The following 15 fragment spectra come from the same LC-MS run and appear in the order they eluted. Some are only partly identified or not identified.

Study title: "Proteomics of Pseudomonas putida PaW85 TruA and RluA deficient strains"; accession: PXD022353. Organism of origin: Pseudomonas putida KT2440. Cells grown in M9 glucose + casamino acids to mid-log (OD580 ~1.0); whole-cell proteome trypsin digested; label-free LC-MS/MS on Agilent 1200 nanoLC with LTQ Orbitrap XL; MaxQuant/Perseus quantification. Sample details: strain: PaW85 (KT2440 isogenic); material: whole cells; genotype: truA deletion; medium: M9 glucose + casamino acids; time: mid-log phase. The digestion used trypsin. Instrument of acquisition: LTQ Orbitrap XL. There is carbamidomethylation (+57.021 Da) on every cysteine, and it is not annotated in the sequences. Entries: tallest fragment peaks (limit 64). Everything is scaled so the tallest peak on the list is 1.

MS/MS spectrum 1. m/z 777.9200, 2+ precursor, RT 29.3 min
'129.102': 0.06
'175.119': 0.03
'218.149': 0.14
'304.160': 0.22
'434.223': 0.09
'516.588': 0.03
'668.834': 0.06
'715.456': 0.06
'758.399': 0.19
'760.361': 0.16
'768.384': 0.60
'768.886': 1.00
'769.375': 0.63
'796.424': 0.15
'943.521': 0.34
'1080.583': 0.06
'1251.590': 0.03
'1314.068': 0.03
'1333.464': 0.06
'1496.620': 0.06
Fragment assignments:
129.102,y1-H2O
218.149,y2
434.223,y4
668.834,b13^2+
758.399,y7
796.424,b8
943.521,y9
1080.583,y10
Best candidate: TGTITHGKPVQTDAK isolated at M+1
Estimated confidence: high, 90%
Not ruled out: n/a
Theoretical neutral mass: 1552.8209 Da
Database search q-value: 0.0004
Order not shown by the fragments: T1-T5, G7-K8, P9-Q11, T12-D13, A14-K15

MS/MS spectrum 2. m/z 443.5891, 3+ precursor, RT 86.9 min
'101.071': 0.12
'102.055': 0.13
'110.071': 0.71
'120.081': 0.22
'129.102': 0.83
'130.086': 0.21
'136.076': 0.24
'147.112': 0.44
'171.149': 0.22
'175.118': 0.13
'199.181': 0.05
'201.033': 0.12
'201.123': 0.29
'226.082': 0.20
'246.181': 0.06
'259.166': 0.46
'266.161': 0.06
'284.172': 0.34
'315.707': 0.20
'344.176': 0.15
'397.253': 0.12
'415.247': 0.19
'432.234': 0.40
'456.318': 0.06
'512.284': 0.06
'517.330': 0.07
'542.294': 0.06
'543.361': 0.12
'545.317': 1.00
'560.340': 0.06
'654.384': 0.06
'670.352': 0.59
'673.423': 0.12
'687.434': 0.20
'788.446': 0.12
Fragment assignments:
101.071,Imm-Q
110.071,Imm-H
120.081,Imm-F
129.102,y1-H2O
130.086,y1-NH3
147.112,y1
201.123,internal-LS
266.161,y2-H2O
284.172,y2
397.253,y3
432.234,b3
512.284,y4
545.317,b4
670.352,y6
Best candidate: FRQLLSADIHK isolated at M+1
Estimated confidence: very high, 99%
Not ruled out: n/a
Theoretical neutral mass: 1326.7408 Da
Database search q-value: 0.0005
Order not shown by the fragments: F1-Q3, S6-A7

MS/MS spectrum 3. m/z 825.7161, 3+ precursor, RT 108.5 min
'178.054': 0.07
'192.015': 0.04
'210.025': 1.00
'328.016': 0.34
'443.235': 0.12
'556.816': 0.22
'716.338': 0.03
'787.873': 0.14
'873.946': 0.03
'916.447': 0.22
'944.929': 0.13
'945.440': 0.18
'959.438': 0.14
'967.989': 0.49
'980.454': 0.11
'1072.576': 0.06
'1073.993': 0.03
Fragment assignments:
443.235,y4
787.873,y16^2+
916.447,y9
980.454,y19^2+
Best candidate: AAADWAWQHGQAAGHGSDTLPNGR isolated at M+1
Estimated confidence: low, 60%
Not ruled out: n/a

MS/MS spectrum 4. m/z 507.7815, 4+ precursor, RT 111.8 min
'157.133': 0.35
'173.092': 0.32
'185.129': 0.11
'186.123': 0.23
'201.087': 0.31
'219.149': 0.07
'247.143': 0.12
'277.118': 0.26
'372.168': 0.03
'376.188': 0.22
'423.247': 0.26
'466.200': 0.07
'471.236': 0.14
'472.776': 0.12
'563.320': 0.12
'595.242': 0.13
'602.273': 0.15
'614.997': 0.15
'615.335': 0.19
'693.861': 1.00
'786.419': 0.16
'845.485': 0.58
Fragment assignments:
157.133,a2
185.129,b2
472.776,y8^2+
614.997,y17^3+
615.335,y17^3+ 13C
693.861,y12^2+
786.419,y14^2+
Best candidate: ALSALGKPSEEARPGFLQR isolated at M+1
Estimated confidence: moderate, 80%
Not ruled out: ALSALGKPGEETRPGFLQR isolated at M+1 (very low, 10%)
More than one sequence is compatible with the scan.

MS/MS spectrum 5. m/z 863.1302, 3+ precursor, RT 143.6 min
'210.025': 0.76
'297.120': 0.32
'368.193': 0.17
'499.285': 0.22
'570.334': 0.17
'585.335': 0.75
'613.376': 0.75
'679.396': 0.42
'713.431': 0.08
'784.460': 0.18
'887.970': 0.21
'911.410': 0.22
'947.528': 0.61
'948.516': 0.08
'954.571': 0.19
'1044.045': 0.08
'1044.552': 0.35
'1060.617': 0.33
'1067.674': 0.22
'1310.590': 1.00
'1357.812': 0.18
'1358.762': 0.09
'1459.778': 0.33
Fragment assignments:
499.285,b5
570.334,b6
585.335,y5
679.396,y12^2+
713.431,y6
784.460,y7
887.970,y16^2+
947.528,y8
1044.045,y19^2+
1044.552,y19^2+ 13C
1060.617,y9
Best candidate: VGDKVALQGNMDPTVLYAKPEAIR isolated at M+2
Estimated confidence: high, 85%
Not ruled out: n/a
Theoretical neutral mass: 2584.3683 Da
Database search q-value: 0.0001
Order not shown by the fragments: V1-V5, L7-Q8, G9-D12, P13-V15, P20-R24

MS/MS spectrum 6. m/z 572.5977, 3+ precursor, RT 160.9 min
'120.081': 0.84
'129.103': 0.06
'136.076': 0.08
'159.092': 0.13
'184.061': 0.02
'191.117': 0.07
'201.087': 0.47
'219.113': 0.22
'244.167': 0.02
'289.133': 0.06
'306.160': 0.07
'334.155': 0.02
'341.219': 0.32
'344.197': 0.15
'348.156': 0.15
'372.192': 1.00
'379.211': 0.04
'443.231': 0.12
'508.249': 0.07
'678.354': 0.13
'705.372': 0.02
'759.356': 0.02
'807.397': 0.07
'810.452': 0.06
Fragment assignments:
120.081,Imm-F
136.076,Imm-Y
379.211,y3
508.249,y4
678.354,y6
807.397,y7
Best candidate: EVCEAYGVEGLEFGR isolated at M+1
Estimated confidence: moderate, 80%
Not ruled out: n/a

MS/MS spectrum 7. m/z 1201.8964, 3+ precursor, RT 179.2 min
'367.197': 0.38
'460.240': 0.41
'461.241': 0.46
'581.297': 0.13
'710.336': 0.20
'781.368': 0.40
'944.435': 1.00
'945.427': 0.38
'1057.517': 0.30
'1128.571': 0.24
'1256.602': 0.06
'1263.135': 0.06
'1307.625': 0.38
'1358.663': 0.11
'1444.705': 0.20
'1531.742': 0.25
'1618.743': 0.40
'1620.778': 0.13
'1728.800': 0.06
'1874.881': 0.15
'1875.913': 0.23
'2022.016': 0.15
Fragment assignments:
367.197,y3
581.297,y5
710.336,y6
781.368,y7
944.435,y8
1057.517,y9
1128.571,y10
1256.602,y11
1307.625,b12
1444.705,y13
1531.742,y14
1618.743,y15
1728.800,y16-H2O
1874.881,y18
Best candidate: DSKIDSAQTDFVGYTVGAQSSSTQAIYAEDVYGK isolated at M+2
Estimated confidence: high, 85%
Not ruled out: n/a
Theoretical neutral mass: 3600.6744 Da
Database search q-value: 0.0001
Order not shown by the fragments: D1-V12, G13-V16, G17-Q19, S22-T23, D30-V31, Y32-K34

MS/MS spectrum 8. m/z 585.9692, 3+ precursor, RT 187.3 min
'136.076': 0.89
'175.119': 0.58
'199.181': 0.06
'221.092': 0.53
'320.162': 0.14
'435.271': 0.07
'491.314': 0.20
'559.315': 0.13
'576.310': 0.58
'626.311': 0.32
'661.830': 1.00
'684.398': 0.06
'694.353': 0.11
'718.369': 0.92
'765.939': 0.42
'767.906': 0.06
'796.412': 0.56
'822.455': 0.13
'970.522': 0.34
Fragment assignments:
136.076,Imm-Y
175.119,y1
221.092,b2
320.162,b3
435.271,y3
626.311,y10^2+
661.830,y11^2+
718.369,y12^2+
767.906,y13^2+
796.412,y14^2+
Best candidate: YGVIAGEMIRDDIFR isolated at M+1
Estimated confidence: moderate, 75%
Not ruled out: YGVIAGDMIREDIFR isolated at M+1 (very low, 25%)
More than one sequence is compatible with the scan.

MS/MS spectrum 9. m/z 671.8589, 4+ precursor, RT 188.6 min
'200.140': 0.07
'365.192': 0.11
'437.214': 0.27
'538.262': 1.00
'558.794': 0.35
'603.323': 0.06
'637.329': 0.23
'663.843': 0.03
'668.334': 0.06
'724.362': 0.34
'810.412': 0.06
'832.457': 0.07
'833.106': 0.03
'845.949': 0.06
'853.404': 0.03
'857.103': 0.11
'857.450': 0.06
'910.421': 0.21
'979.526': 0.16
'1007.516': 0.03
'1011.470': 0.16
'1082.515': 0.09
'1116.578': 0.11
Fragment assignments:
437.214,y3
538.262,y4
637.329,y5
724.362,y6
853.404,y7
910.421,y8
1011.470,y9
1082.515,y10
Best candidate: VAEGEYLKIEKLEVATGESVTFDR isolated at M+1
Estimated confidence: high, 90%
Not ruled out: n/a
Theoretical neutral mass: 2682.3752 Da
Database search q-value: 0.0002
Order not shown by the fragments: V1-V14, F22-R24

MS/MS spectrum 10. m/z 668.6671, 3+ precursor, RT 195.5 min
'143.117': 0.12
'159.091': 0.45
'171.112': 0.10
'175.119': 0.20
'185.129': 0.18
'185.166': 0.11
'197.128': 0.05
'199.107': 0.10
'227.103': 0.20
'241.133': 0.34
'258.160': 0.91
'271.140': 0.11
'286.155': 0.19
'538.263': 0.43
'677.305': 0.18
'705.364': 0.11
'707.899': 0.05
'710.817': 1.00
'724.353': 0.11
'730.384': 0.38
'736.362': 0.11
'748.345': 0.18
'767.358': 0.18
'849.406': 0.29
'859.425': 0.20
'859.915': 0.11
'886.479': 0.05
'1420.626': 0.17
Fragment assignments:
159.091,Imm-W
185.129,internal-LA
199.107,internal-PE-CO
227.103,internal-PE
258.160,a2
286.155,b2
710.817,y13^2+
730.384,y7
767.358,y14^2+
859.425,y16^2+
1420.626,y13
Best candidate: WVLALPEFSDDPSRGGEK isolated at M+1
Estimated confidence: low, 60%
Not ruled out: n/a

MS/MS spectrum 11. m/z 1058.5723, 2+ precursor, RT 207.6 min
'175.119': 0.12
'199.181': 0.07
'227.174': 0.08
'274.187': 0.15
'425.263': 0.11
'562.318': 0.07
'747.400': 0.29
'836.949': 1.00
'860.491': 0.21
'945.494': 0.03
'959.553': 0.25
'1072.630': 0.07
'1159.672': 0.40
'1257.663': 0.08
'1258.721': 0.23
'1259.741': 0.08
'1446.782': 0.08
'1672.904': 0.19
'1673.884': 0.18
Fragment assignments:
175.119,y1
199.181,a2
227.174,b2
425.263,y3
562.318,y4
747.400,y6
836.949,y15^2+
860.491,y7
959.553,y8
1072.630,y9
1159.672,y10
1258.721,y11
1446.782,y13
1672.904,y15
1673.884,b16-NH3
Best candidate: LLTDPEGMVSIVLGQHHIR isolated at M+1
Estimated confidence: very high, 99%
Not ruled out: n/a
Theoretical neutral mass: 2114.1306 Da
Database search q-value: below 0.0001
Order not shown by the fragments: T3-D4, P5-E6, G7-M8, G14-Q15, H17-I18

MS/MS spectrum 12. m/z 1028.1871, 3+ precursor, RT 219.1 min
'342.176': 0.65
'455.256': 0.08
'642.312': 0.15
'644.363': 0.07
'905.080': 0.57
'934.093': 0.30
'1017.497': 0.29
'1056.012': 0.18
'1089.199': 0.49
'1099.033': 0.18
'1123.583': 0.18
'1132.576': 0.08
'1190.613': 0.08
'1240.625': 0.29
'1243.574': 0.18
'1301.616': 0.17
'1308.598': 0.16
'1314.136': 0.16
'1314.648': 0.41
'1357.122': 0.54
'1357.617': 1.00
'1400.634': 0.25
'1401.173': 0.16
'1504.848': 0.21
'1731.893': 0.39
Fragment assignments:
342.176,b3
455.256,b4
644.363,y6
1123.583,y22-H2O^2+
1132.576,y22^2+
1240.625,y24^2+
1314.136,y25^2+
1314.648,y25^2+ 13C
1731.893,y17
Best candidate: NVQLFTN(deam)GEFAKPLGGVADYSLDAEVGLR isolated at M+1
Estimated confidence: low, 60%
Not ruled out: n/a

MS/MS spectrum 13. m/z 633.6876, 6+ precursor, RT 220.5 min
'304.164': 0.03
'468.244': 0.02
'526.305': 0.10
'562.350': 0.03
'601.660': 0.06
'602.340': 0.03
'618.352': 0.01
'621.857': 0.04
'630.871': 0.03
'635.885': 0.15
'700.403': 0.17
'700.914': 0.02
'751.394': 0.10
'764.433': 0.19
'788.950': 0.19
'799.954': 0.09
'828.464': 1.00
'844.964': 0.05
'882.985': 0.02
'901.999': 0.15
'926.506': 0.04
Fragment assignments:
526.305,y13^3+
621.857,b12-H2O^2+
630.871,b12^2+
788.950,y13^2+
844.964,b16^2+
882.985,y15^2+
926.506,y16^2+
Best candidate: LAESHKPLVATLLAEDAALSSTPEAYLKLHLLSHR isolated at M+2
Estimated confidence: low, 55%
Not ruled out: LAESHKPLVATLLAEDGALTSTPEAYLKLHLLSHR isolated at M+2 (very low, 5%)
More than one sequence is compatible with the scan.

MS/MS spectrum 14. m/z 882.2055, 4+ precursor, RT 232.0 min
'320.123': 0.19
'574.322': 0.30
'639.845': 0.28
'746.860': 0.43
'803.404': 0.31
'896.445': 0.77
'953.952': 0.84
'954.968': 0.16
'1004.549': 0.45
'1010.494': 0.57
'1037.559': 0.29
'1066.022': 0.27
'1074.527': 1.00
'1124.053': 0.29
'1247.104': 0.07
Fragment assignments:
574.322,b10^2+
639.845,b11^2+
746.860,y13^2+
803.404,y14^2+
896.445,y15^2+
953.952,y16^2+
1010.494,y17^2+
1066.022,y18-NH3^2+
1074.527,y18^2+
1124.053,y19^2+
Best candidate: IAEKVHELLNMVQLDWLSDRYPEQLSGGQR isolated at M+1
Estimated confidence: high, 90%
Not ruled out: n/a
Theoretical neutral mass: 3523.7882 Da
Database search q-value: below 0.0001
Order not shown by the fragments: I1-N10, S18-R30

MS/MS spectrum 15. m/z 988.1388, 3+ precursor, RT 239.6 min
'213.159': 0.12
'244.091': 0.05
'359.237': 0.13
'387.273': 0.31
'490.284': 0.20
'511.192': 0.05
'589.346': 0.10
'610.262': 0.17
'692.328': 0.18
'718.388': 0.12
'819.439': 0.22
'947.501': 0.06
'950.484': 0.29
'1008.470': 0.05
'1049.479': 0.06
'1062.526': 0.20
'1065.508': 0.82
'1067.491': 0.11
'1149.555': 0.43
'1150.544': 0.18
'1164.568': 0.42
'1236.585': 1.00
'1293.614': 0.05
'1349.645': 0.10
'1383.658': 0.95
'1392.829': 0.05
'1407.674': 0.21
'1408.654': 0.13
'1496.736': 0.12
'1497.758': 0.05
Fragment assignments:
213.159,b2
359.237,y3
490.284,y4
589.346,y5
718.388,y6
819.439,y7
950.484,y8
1065.508,y9
1164.568,y10
1293.614,y11
1407.674,y12
Best candidate: LVEAQSNMAM(ox)LTTFNEVDMTEVMALR isolated at M+2
Estimated confidence: low, 45%
Not ruled out: LVEAQSNM(ox)AMLTTFNEVDMTEVMALR isolated at M+2 (low, 40%)
The site of the modification is ambiguous.